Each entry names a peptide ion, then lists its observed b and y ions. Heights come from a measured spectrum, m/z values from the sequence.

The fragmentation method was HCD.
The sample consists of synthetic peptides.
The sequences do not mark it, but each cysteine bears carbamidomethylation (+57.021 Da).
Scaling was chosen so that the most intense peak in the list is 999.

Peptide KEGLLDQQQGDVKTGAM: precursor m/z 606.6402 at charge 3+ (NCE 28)
150.058;490 y1
221.095;96 y2
258.145;113 b2
278.117;19 y3
315.166;54 b3
328.684;87 b6(2+)
379.165;100 y4
392.714;254 b7(2+)
428.250;452 b4
453.721;41 y9(2+)
456.743;177 b8(2+)
507.260;445 y5
517.750;28 y10(2+)
520.772;73 b9(2+)
541.334;653 b5
606.328;418 y6
656.361;606 b6
721.355;207 y7
778.376;999 y8
784.420;411 b7
799.413;31 b15(2+)
906.435;191 y9
912.479;268 b8
1034.494;30 y10
1040.537;30 b9

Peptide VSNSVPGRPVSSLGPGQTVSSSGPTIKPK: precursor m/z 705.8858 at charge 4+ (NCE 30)
147.113;34 y1
187.108;198 b2
244.166;212 y2
301.151;140 b3
342.226;12 y6(2+)
370.737;19 y7(2+)
372.261;143 y3
388.183;207 b4
414.253;16 y8(2+)
457.769;26 y9(2+)
485.345;13 y4
487.251;90 b5
495.275;8 y15(3+)
497.277;15 b10(2+)
501.285;80 y10(2+)
514.282;13 y16(3+)
550.819;51 y11(2+)
584.304;12 b6
584.309;12 b12(2+)
601.343;56 y12(2+)
665.372;30 y13(2+)
683.445;69 y6
740.466;115 y7
742.409;150 y15(2+)
746.399;34 b16(2+)
746.413;34 y23(3+)
770.920;145 y16(2+)
778.764;999 y24(3+)
797.426;14 b8
811.787;92 y25(3+)
827.499;107 y8
840.798;70 y26(3+)
860.952;18 b18(2+)
878.812;74 y27(3+)
894.479;15 b9
907.823;81 y28(3+)
910.487;19 b19(2+)
914.531;174 y9
1001.563;417 y10
1012.555;14 y21(2+)
1100.631;130 y11
1167.642;82 y24(2+)
1201.679;107 y12
1386.759;12 y14

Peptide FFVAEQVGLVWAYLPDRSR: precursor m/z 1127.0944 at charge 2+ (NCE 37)
175.119;188 y1
262.151;242 y2
295.144;999 b2
394.213;399 b3
418.252;484 y3
465.250;167 b4
594.292;149 b5
630.332;121 y5
716.888;83 y12(2+)
722.351;102 b6
743.416;38 y6
766.423;53 y13(2+)
821.419;99 b7
830.452;100 y14(2+)
878.441;47 b8
930.492;51 y16(2+)
977.516;54 y8
980.026;75 y17(2+)
991.525;41 b9
1053.560;42 y18(2+)
1163.596;38 y9
1276.672;108 b11
1375.748;45 y11
1432.770;106 y12

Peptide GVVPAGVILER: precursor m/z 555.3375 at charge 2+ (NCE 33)
157.097;147 b2
175.119;116 y1
256.166;69 b3
304.162;20 y2
417.246;51 y3
424.255;8 b5
427.758;580 y8(2+)
477.293;39 y9(2+)
530.330;184 y4
629.398;40 y5
686.420;424 y6
757.457;327 y7
854.509;999 y8
953.578;52 y9

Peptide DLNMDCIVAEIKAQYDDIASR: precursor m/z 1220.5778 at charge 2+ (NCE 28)
333.188;291 y3
343.161;328 b3
446.272;715 y4
561.299;691 y5
589.229;222 b5
676.326;200 y6
749.259;406 b6
839.389;463 y7
862.343;299 b7
926.467;706 y16(2+)
961.412;214 b8
967.448;468 y8
983.981;409 y17(2+)
1038.485;860 y9
1049.501;189 y18(2+)
1161.491;318 b10
1163.064;328 y20(2+)
1166.580;999 y10
1408.707;473 y12
1473.708;245 b13
1479.744;787 y13
1578.812;425 y14